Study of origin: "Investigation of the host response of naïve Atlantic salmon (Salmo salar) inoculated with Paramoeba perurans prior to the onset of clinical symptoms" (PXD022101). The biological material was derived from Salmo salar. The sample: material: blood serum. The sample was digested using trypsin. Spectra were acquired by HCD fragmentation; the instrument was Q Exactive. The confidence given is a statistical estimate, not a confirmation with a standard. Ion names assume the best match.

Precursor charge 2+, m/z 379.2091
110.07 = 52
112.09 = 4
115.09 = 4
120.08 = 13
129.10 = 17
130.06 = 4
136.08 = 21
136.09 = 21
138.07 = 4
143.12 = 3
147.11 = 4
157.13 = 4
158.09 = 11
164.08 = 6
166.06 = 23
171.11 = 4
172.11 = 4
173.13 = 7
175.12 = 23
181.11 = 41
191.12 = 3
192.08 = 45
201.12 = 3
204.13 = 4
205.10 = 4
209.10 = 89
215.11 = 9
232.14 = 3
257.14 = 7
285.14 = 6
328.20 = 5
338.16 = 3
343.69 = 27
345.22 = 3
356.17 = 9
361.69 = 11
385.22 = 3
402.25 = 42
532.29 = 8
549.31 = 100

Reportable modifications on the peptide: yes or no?
None.

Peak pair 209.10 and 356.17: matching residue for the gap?
The gap amounts to 147.07; the matching residue is phenylalanine (F) at residue mass 147.07.

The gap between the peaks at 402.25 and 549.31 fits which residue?
With a residue mass of 147.07, phenylalanine (F) matches the gap of 147.06.

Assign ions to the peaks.
175.12	y_1 +R
232.14	y_2 +G
345.22	y_3 +L
402.25	y_4 +G
549.31	y_5 +F
343.69	y_6(2+) +H
209.10	b_2 +AH
356.17	b_3 +F
158.09	y_1-NH3
215.11	y_2-NH3
328.20	y_3-NH3
385.22	y_4-NH3
532.29	y_5-NH3
338.16	b_3-H2O
181.11	a_2
143.12	internal GL-CO
171.11	internal GL
205.10	internal FG
257.14	internal HF-CO
285.14	internal HF
110.07	immonium H
112.09	immonium R-NH3
120.08	immonium F

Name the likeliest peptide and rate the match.
AHFGLGR - 0.99